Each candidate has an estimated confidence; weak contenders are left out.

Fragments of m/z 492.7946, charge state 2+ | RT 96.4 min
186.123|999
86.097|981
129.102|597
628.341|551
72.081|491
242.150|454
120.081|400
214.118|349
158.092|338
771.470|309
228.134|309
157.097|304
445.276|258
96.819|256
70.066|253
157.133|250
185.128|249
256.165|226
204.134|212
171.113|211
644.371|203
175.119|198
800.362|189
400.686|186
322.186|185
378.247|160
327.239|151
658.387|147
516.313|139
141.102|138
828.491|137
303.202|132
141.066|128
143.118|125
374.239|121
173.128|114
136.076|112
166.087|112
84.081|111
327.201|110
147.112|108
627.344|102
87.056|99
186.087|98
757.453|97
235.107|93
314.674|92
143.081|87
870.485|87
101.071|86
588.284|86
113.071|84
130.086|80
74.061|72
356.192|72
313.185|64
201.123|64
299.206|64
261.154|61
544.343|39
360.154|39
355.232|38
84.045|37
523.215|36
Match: GVALQALQGK
Estimated probability: 0.99
Next best: none in contention
Chemical formula: C43H77N13O13 | Intensity explained: 42% | Backbone bonds with an ion: 7 of 9 | Peptide ends: one end was not made by the enzyme
Assigned peaks:
y2-H2O	186.123
imm(L/I)	86.097
a2	129.102
imm(V)	72.081
b3	228.134
b2	157.097
y4	445.276
y2	204.134
y6	644.371
y5	516.313
y8	828.491
imm(K-NH3)	84.081
y1	147.112
y6-NH3	627.344
y7	757.453
imm(Q)	101.071
y1-NH3	130.086
int. ALQ	313.185
imm(Q-NH3)	84.045

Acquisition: Sample details: organism: Synechococcus; treatment: cyanophage infection. Proteolysis: trypsin. Instrument = Q Exactive; fragmentation = HCD.